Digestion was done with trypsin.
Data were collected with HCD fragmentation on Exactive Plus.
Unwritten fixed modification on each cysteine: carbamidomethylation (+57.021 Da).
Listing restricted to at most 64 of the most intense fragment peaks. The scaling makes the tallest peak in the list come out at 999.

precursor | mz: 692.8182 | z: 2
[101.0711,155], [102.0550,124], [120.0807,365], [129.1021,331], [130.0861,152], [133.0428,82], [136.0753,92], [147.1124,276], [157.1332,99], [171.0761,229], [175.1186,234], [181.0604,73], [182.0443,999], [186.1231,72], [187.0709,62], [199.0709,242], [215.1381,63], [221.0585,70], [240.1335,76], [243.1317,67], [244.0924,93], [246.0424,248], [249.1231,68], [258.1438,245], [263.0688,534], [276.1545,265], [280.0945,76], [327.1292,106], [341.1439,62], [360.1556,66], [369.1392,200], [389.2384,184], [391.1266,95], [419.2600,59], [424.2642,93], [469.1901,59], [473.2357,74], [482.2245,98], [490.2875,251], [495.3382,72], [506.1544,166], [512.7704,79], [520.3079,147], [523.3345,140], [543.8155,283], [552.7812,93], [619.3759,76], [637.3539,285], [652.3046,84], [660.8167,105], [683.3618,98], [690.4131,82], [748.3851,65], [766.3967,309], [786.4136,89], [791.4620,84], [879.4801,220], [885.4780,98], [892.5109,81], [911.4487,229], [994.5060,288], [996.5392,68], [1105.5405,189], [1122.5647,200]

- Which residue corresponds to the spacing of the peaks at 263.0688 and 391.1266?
  The gap equals 128.0578 and corresponds to glutamine (Q), which has a residue mass of 128.0586.

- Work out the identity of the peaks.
  b2 (263.0688), immonium F (120.0807), y1-H2O (129.1021), y6 (766.3967), y8 (994.5060), y5 (637.3539), y1 (147.1124), y2 (276.1545), y4 (490.2875), y2-H2O (258.1438), b2-CH4SO (199.0709), y7 (879.4801), y9 (1122.5647), y9-NH3 (1105.5405), y3 (389.2384), b4 (506.1544), immonium Q (101.0711), y1-NH3 (130.0861), immonium E (102.0550), b3-CH4SO (327.1292), parent-CH4SO^2 (660.8167), b3 (391.1266), y9-H2O^2 (552.7812), int. QD (244.0924), int. FT (249.1231), int. IE (243.1317), y6-H2O (748.3851), int. TI (215.1381)

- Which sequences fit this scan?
  DM[Oxidation]QDIEFTIEK - 0.99

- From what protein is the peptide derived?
  Pyruvate, phosphate dikinase (Moth_0607, Q2RKV2), residues 319 to 329 (not unique: other genes encoding it, 1).

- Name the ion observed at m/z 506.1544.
  That's b4 at m/z 506.1544, in other words the first 4 residues (DMQD), charge 1+.

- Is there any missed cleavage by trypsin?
  No site was missed.

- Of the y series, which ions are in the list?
  y1, y2, y3, y4, y5, y6, y7, y8 and y9.